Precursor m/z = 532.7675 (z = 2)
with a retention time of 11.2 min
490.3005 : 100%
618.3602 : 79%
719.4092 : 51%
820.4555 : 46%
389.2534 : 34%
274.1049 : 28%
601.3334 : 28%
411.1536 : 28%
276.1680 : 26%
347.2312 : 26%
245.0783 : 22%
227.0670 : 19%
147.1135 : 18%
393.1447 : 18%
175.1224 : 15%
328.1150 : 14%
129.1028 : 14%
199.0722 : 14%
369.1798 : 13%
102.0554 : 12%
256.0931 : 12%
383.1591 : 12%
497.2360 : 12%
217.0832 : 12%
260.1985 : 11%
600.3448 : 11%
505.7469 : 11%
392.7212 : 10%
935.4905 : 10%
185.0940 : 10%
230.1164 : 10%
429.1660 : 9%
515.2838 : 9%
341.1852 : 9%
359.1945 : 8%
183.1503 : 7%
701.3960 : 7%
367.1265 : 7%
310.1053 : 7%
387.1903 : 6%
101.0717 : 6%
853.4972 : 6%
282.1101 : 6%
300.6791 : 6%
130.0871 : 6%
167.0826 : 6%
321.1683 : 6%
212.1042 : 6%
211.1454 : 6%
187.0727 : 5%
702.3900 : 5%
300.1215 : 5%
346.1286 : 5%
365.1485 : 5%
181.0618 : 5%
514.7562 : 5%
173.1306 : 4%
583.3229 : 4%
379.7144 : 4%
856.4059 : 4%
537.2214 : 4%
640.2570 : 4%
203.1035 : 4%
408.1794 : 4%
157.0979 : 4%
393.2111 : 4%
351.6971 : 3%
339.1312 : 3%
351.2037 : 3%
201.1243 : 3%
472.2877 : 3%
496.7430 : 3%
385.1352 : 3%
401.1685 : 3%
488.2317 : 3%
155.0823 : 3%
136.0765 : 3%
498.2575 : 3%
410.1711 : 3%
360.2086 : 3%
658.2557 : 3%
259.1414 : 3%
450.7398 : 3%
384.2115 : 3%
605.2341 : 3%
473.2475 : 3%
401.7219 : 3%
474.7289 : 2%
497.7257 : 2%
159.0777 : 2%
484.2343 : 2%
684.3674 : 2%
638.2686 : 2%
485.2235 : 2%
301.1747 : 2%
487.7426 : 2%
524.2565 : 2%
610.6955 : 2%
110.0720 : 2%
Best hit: EDTTQTLTR (firm, 99%)
Mods: none | Chemical formula: C42H73N13O19 | Calculated monoisotopic mass: 1063.5146 Da | Bond coverage: 8 of 8 | Order taken from the database: none
Assigned peaks:
175.1224	y1
276.1680	y2
389.2534	y3
490.3005	y4
618.3602	y5
719.4092	y6
360.2086	y6^2
820.4555	y7
935.4905	y8
245.0783	b2
346.1286	b3
259.1414	y2-NH3
472.2877	y4-H2O
600.3448	y5-H2O
601.3334	y5-NH3
300.6791	y5-H2O^2
701.3960	y6-H2O
351.2037	y6-H2O^2
351.6971	y6-NH3^2
227.0670	b2-H2O
328.1150	b3-H2O
429.1660	b4-H2O
102.0554	a1
217.0832	a2
524.2565	p-NH3^2
185.0940	int(TT-H2O)
203.1035	int(TT)
212.1042	int(TQ-H2O)
230.1164	int(TQ)
101.0717	Imm-Q

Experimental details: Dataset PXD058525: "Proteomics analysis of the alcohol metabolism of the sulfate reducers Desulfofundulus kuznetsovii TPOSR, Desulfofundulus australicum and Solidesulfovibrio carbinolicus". Sample conditions: material: cells; genotype: wild type; treatment: electron donor: methanol; dose: 20 mM; medium: sulfate basal medium with cobalt and vitamin B12; time: mid-exponential phase. Digestion of the proteins employed trypsin. The peptide ions were fragmented by HCD; the mass spectrometer was Orbitrap Exploris 480.